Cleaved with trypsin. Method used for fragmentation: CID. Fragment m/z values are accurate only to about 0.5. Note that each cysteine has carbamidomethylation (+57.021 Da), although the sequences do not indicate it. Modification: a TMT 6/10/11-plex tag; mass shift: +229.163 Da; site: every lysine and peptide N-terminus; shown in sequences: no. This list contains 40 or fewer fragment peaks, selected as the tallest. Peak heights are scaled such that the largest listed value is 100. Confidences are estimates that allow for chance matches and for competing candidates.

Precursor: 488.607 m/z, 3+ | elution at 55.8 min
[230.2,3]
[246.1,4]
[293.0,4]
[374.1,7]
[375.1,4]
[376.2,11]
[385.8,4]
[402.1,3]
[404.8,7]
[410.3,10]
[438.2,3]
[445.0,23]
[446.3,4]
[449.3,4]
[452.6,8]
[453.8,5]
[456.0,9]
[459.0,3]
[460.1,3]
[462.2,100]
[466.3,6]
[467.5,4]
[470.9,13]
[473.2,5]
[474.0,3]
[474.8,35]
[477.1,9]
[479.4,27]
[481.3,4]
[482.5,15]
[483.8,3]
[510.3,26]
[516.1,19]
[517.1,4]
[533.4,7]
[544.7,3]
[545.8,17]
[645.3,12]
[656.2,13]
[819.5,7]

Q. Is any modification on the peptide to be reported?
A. None to report.

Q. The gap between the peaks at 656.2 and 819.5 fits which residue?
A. The observed gap, 163.3, agrees with the residue mass of tyrosine (Y), 163.1.

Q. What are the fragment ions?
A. 246.1 (y2 +AR), 374.1 (y3 +Q), 445.0 (y4 +A), 516.1 (y5 +A), 404.8 (y7^2 +YE), 456.0 (b2 +LL), 656.2 (b4 +AE), 819.5 (b5 +Y), 410.3 (b5^2), 474.8 (b6^2 +E), 510.3 (b7^2 +A), 545.8 (b8^2 +A), 438.2 (b2-H2O), 645.3 (y6 or b10^2), 482.5 (p-H2O^3), 517.1 (y5 isotope)

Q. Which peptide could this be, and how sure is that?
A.
1. LLAEYEAAQAR | 0.99

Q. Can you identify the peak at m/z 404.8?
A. m/z 404.8, ion y7^2, the last 7 residues (YEAAQAR), charge 2+.

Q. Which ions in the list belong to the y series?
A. y2, y3, y4, y5 and y7.

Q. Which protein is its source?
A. C2 calcium-dependent domain-containing protein 4C (C2cd4c, Q5HZI2), residues 309 to 319.